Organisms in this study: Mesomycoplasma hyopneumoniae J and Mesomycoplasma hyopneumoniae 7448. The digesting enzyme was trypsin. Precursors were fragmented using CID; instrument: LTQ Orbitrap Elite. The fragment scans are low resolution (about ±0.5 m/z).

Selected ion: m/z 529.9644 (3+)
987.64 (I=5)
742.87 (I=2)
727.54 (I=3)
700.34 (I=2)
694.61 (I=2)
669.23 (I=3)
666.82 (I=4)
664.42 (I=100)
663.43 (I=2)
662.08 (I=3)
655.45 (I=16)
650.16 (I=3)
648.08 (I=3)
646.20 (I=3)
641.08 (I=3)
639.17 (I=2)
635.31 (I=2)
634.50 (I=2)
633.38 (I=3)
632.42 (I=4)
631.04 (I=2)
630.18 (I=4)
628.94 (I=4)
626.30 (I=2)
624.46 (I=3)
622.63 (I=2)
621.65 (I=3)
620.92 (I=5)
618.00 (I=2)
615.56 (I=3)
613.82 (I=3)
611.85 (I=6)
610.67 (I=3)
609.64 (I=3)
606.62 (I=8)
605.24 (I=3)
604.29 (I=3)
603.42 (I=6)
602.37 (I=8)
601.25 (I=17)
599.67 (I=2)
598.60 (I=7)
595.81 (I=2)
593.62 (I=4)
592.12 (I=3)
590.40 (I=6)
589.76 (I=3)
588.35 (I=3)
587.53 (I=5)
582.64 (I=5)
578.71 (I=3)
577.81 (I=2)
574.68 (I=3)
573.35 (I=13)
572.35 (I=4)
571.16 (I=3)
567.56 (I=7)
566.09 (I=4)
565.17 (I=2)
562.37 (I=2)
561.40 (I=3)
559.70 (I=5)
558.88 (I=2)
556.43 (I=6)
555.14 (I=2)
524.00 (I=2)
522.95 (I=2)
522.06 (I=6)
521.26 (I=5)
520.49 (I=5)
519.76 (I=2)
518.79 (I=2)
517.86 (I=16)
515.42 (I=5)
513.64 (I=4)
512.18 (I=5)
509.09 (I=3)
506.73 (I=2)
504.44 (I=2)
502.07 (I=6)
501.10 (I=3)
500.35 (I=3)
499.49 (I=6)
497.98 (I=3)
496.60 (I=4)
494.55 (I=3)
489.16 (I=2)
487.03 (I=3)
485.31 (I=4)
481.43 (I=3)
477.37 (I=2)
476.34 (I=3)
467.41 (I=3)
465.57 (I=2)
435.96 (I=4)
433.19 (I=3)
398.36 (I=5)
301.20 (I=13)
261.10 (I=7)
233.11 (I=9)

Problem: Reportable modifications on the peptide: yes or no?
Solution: None to report.

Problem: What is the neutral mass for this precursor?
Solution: Evaluating 3 × (m/z − 1.00728) gives 1586.871 Da.

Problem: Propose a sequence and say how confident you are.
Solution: FISEIKPATPASQAK
How sure: 0.99
Other candidates: n/a

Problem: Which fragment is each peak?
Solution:
- y13²⁺, 664.42
- y6, 601.25
- y13-H2O²⁺, 655.45
- b5-NH3, 573.35
- y6²⁺, 301.20
- a2, 233.11
- y6 M+1, 602.37
- b2, 261.10
- b5, 590.40
- b9, 987.64
- y4, 433.19

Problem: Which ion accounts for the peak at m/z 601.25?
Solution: The ion y6 gives the peak at m/z 601.25; it corresponds to the last 6 residues (PASQAK), charge 1+.

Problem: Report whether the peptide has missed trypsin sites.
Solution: No, none.

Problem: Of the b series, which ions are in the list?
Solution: b2, b5 and b9.